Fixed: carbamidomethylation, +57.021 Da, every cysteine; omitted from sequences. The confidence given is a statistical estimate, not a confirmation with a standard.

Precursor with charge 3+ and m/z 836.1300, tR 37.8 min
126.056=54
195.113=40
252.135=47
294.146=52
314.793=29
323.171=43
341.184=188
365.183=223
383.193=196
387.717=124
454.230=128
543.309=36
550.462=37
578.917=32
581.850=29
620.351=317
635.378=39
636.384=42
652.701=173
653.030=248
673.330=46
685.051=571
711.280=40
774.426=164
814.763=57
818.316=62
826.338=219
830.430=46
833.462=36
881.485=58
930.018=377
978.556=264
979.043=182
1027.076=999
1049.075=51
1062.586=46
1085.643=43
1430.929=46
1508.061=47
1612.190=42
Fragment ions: 774.426 y_7, 387.717 y_7^2+, 881.485 y_17^2+, 930.018 y_18^2+, 1027.076 y_20^2+, 1062.586 y_21^2+, 383.193 b_4, 454.230 b_5, 294.146 b_3-H2O, 365.183 b_4-H2O, 195.113 int(PP), 341.184 int(PTAA)
Assignment: [Acetyl]-APTAAPPPPPPSRPSVAVPPPPPNR (90%)
Mods: acetylation on the N-terminus | Bonds covered: 5 of 24 | Observed mass: 2505.368 Da

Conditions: The specimen is from Homo sapiens. Digestion protease: trypsin. The method of fragmentation was HCD.